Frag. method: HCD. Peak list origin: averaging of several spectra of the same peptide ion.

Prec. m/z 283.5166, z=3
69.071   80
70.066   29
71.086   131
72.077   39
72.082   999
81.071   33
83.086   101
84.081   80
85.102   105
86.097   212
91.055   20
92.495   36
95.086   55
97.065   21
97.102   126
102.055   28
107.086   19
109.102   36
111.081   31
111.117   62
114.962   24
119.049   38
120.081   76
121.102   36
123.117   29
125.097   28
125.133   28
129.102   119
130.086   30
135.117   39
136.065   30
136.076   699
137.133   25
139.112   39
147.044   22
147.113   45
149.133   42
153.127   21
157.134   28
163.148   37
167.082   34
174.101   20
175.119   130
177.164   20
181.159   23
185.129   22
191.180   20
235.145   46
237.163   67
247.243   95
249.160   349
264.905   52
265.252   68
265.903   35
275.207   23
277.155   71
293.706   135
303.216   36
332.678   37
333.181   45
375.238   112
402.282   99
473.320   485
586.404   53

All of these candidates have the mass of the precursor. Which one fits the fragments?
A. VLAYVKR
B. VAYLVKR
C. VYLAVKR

(C)
Count the b and y ions that match: 4 for A, 4 for B and 8 for C.

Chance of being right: 0.99
Peak identities: 72.082 is immonium V; 84.081 is immonium K-NH3; 86.097 is immonium L/I; 136.076 is immonium Y; 157.134 is int. LA-CO; 175.119 is y1; 185.129 is int. LA; 235.145 is a2; 237.163 is y4^2; 249.160 is int. YL-CO; 277.155 is int. YL; 293.706 is y5^2; 303.216 is y2; 375.238 is y6^2; 402.282 is y3; 473.320 is y4; 586.404 is y5